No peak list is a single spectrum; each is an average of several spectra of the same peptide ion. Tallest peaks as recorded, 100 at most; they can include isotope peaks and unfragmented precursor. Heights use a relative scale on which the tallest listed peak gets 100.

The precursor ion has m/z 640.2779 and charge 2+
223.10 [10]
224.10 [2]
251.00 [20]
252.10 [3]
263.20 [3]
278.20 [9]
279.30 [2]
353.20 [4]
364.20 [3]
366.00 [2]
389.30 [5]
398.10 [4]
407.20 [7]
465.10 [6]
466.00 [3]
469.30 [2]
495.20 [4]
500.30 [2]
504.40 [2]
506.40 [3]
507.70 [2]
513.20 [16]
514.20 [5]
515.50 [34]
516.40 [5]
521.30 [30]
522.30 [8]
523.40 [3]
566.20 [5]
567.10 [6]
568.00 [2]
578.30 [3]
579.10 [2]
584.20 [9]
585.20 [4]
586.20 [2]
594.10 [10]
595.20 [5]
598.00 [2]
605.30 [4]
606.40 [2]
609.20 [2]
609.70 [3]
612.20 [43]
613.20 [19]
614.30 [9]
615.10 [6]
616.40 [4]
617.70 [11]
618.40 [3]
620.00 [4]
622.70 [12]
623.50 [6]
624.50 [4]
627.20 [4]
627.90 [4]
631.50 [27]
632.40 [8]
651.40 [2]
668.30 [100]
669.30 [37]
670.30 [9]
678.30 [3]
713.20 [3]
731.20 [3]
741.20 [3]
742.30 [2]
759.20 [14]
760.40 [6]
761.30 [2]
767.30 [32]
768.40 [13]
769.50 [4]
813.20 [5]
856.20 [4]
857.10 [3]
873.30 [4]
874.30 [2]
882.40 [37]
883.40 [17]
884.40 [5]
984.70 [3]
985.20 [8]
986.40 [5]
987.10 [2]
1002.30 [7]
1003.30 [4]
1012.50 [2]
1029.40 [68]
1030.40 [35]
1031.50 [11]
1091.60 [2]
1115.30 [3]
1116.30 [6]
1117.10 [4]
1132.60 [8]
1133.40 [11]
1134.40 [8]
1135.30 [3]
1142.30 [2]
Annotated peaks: y5 (668.30) | y8 (1029.40) | b5 (612.20) | y5 iso1 (669.30) | y7 (882.40) | y8 iso1 (1030.40) | y8^2 (515.50) | y6 (767.30) | y4 (521.30) | precursor-H2O^2 (631.50) | b2 (251.00) | b5 iso1 (613.20) | y7 iso1 (883.40) | b4 (513.20) | b6 (759.20) | y6 iso1 (768.40) | b9 (1133.40) | b5-H2O (594.10) | a2 (223.10) | a5 (584.20) | y2 (278.20) | y4 iso1 (522.30) | b9 iso1 (1134.40) | b8 (1002.30) | y3 (407.20) | b9-NH3 (1116.30) | b5-H2O iso1 (595.20) | b4 iso1 (514.20) | b8 iso1 (1003.30) | b3 (398.10) | b7-NH3 (856.20) | b7 (873.30) | b4-H2O (495.20) | b6-H2O (741.20) | b7-NH3 iso1 (857.10) | b7 iso1 (874.30)
Assignment: FCFDVFNEMK
Assignment confidence: near certain
Cleavages seen: 8 of 9
From protein: Ovalbumin-related protein Y (SERPINB14B, P01014)
Organism: Gallus gallus
Order not fixed by the main ion series: F1-C2

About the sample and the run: In terms of species, the sample is from Gallus gallus. The fragmentation method was CID. Fragments were measured at unit resolution, so match them within 0.5 m/z.